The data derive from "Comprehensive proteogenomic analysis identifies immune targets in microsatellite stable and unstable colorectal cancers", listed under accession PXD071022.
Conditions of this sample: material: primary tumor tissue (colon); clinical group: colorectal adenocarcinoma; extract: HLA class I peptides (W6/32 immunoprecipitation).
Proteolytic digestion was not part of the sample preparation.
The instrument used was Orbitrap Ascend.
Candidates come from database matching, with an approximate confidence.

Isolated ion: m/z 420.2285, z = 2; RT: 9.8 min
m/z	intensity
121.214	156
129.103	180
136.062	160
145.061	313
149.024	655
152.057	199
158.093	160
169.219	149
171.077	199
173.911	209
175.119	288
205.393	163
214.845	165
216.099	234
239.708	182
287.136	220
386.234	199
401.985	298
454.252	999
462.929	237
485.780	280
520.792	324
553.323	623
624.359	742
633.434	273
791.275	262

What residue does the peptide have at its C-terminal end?
It is arginine (R).

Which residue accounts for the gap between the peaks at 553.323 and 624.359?
A gap of 71.036 fits alanine (A), residue mass 71.037.

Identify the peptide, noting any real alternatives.
- SGAAVAAHR, 0.99

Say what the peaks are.
m/z 454.252: y4
m/z 624.359: y6
m/z 553.323: y5
m/z 145.061: b2
m/z 175.119: y1
m/z 216.099: b3
m/z 287.136: b4
m/z 158.093: y1-NH3

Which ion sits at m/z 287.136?
Peak m/z 287.136 -> b4: the first 4 residues (SGAA), charge 1+.

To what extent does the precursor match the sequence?
Since the calculated m/z is 420.2278, the error works out to +1.8 ppm.

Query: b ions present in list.
b2, b3 and b4.

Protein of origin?
E3 ubiquitin-protein ligase RNF115 (RNF115, Q9Y4L5), residues 11 to 19.